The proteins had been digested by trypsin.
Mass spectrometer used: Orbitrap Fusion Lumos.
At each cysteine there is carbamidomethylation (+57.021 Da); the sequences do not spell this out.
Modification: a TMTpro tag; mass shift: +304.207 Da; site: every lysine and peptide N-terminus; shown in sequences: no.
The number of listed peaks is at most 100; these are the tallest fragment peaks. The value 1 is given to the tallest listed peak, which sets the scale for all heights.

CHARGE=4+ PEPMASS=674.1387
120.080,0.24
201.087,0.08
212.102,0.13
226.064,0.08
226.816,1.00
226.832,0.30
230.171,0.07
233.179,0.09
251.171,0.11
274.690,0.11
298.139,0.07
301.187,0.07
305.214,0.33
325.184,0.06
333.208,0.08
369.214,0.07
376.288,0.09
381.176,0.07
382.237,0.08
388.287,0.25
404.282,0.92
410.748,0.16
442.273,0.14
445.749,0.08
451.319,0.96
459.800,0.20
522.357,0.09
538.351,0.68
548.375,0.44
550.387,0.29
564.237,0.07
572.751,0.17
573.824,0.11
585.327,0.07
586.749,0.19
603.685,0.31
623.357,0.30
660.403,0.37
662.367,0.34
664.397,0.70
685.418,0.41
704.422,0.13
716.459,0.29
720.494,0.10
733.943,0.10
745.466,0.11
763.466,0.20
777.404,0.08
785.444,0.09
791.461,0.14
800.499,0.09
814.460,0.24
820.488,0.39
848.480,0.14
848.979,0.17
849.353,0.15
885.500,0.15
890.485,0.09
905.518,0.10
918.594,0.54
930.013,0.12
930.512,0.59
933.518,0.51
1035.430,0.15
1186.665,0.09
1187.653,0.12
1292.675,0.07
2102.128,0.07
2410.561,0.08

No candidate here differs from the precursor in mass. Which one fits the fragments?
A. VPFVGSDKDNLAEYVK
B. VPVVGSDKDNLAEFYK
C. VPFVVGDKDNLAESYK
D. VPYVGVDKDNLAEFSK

Choice D (VPYVGVDKDNLAEFSK). The number of matched b and y ions is 3 for A, 4 for B, 2 for C and 12 for D.

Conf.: 99%
Explained peaks:
120.080	immonium F
305.214	tag ion
376.288	a1
404.282	b1
451.319	y1
538.351	y2
664.397	b3
685.418	y3
704.422	internal GVDK
733.943	b8 2+
763.466	b4
777.404	internal DKDN
791.461	b9 2+
814.460	y4
820.488	b5
848.480	b10 2+
848.979	b10 2+ isotope
885.500	y5